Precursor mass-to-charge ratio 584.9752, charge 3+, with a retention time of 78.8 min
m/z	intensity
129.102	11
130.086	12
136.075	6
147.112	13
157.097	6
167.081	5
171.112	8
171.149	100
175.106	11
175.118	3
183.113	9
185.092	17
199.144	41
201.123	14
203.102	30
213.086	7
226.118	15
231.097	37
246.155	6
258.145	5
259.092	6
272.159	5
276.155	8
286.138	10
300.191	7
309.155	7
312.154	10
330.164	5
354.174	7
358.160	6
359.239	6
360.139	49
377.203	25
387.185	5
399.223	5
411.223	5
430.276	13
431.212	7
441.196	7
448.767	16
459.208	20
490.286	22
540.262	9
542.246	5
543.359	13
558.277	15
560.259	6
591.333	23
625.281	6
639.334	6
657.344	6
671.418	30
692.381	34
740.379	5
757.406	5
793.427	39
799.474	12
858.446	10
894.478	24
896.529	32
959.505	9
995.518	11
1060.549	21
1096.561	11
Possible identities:
  VVTEEVTTTTTTITEK, high
Molecular formula: C74H129N17O31
Theoretical neutral mass: 1751.9040 Da
Cleavages seen: 13 of 15
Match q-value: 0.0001
Protein match: Ankyrin-2 (Ank2, Q8C8R3)
Residues: 815-830
Matched peaks:
129.102  y1-H2O
130.086  y1-NH3
147.112  y1
171.149  a2
175.106  int TT-CO
183.113  int VT-H2O
185.092  int TT-H2O
199.144  b2
201.123  int VT
203.102  int TT
213.086  int TE-H2O
231.097  int TE
258.145  y2-H2O
259.092  int EE
276.155  y2
300.191  b3
312.154  int VTE-H2O
330.164  int VTE
358.160  int EEV
360.139  int TEE
377.203  y3
411.223  b4-H2O
431.212  int EVTT
459.208  int VTEE
490.286  y4
540.262  b5-H2O
558.277  b5
591.333  y5
639.334  b6-H2O
657.344  b6
692.381  y6
740.379  b7-H2O
793.427  y7
894.478  y8
995.518  y9
1096.561  y10

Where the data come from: The sample was sourced from Mus musculus. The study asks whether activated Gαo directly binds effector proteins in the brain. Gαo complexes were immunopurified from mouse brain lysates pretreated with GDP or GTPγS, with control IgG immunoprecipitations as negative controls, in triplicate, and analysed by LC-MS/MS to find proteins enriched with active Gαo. Sample conditions: material: whole brain lysate immunoprecipitate; treatment: control IgG IP; extract: gel plug in-gel tryptic digest. Proteins were proteolysed with trypsin. Recorded with HCD fragmentation (instrument: Q Exactive Plus).